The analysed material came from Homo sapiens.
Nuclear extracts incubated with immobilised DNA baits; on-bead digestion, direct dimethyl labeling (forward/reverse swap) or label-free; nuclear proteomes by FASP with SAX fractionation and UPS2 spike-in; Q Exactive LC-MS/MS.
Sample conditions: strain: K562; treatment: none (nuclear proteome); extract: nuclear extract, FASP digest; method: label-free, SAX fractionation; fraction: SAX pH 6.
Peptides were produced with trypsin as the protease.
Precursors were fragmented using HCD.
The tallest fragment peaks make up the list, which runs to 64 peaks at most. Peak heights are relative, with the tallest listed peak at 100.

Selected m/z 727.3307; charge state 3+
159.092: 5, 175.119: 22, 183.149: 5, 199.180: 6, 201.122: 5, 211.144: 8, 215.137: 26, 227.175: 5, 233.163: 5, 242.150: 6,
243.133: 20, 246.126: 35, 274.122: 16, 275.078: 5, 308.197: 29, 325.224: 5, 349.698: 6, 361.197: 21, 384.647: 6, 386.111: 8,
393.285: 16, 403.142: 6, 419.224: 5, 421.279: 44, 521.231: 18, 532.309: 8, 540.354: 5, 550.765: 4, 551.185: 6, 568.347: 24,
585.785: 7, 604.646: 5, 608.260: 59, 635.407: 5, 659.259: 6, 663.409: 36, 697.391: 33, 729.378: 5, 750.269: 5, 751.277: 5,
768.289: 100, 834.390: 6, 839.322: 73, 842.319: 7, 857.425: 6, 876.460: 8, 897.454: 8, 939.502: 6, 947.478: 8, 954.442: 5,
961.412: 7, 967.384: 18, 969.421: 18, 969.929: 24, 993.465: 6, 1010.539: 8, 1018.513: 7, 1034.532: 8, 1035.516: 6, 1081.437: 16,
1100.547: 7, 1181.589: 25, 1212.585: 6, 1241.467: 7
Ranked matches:
  IEPPLIFEC(cam)NQAC(cam)SC(cam)WR - near certain
Precursor error: +2.5 ppm; Observed mass: 2178.970 Da
Labelled peaks: 175.119: y(1) | 361.197: y(2) | 521.231: y(3) | 608.260: y(4) | 768.289: y(5) | 384.647: y(5)++ | 839.322: y(6) | 967.384: y(7) | 1081.437: y(8) | 1241.467: y(9) | 969.421: y(15)++ | 243.133: b(2) | 663.409: b(6) | 939.502: b(8) | 750.269: y(5)-H2O | 751.277: y(5)-NH3 | 419.224: b(4)-H2O | 532.309: b(5)-H2O | 215.137: a(2) | 635.407: a(6) | 183.149: internal PL-CO | 199.180: internal LI-CO | 211.144: internal PL | 227.175: internal LI | 275.078: internal C(cam)N | 308.197: internal PPL | 421.279: internal PPLI | 568.347: internal PPLIF | 697.391: internal PPLIFE | 159.092: imm W | 969.929: y(15)++ isotope